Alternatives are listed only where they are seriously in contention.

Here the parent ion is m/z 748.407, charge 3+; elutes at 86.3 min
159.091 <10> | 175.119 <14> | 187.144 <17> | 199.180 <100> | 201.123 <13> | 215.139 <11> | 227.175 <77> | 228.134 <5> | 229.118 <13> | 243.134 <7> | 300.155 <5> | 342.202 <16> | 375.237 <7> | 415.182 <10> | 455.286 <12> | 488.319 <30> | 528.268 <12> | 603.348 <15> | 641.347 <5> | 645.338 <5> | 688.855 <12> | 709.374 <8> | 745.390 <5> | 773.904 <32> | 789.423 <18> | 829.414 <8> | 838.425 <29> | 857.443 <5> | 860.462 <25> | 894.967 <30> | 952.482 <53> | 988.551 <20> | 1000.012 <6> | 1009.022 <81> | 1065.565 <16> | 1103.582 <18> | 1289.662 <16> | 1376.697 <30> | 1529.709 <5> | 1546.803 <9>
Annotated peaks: 175.12 (y1) | 375.24 (y3) | 488.32 (y4) | 603.35 (y5) | 789.42 (y6) | 860.46 (y7) | 988.55 (y8) | 1103.58 (y9) | 1289.66 (y10) | 645.34 (y10++) | 1376.70 (y11) | 688.86 (y11++) | 745.39 (y12++) | 1546.80 (y13) | 773.90 (y13++) | 838.43 (y14++) | 894.97 (y15++) | 952.48 (y16++) | 1009.02 (y17++) | 1065.57 (y18++) | 227.18 (b2) | 455.29 (b4) | 829.41 (y14-H2O++) | 1000.01 (y17-H2O++) | 199.18 (a2) | 187.14 (int. IT-CO) | 201.12 (int. LS) | 215.14 (int. IT) | 229.12 (int. ID) | 243.13 (int. IE) | 300.16 (int. IEG) | 342.20 (int. LID) | 415.18 (int. DIEG) | 159.09 (imm. W)
Best candidate: ILIDIEGLSWDKAWDITVR
Est. probability: 0.99
Modified residues: none
Chemical formula: C104H163N25O30
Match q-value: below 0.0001
Source protein: Alpha-1,4 glucan phosphorylase (100117812, A0A7M7H8P1)
Protein positions: 353-371
Taxon: Nasonia vitripennis
Neutral mass: 2242.199 Da

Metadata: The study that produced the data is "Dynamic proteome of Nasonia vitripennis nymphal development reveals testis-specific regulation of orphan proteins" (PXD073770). The origin of the sample is Nasonia vitripennis. Enzymatic digestion was performed using trypsin. Measured on Q Exactive HF.